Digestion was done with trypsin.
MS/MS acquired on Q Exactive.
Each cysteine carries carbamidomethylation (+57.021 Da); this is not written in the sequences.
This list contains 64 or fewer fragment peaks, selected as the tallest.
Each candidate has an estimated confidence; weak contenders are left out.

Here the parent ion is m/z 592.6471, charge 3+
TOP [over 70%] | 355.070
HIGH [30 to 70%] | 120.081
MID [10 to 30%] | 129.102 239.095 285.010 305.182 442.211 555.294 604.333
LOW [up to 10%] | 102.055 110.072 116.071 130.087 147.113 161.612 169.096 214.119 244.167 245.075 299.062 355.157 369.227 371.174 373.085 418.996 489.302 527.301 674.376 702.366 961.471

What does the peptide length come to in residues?
A total of 16 residues.

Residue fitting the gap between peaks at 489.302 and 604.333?
Spacing 115.031 -> aspartate (D), residue mass 115.027.

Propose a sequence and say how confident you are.
  APCIIFIDEIDAIGTK - 99%

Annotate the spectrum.
* 102.055 = Imm-E
* 116.071 = y2-NH3++
* 120.081 = Imm-F
* 129.102 = y1-H2O+
* 130.087 = y1-NH3+
* 147.113 = y1+
* 169.096 = b2+
* 305.182 = y3+
* 371.174 = int PCI
* 442.211 = b4+
* 489.302 = y5+
* 527.301 = a5+
* 555.294 = b5+
* 604.333 = y6+
* 702.366 = b6+
* 961.471 = y9+

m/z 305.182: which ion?
What appears at m/z 305.182 is y3+, namely the last 3 residues (GTK), charge 1+.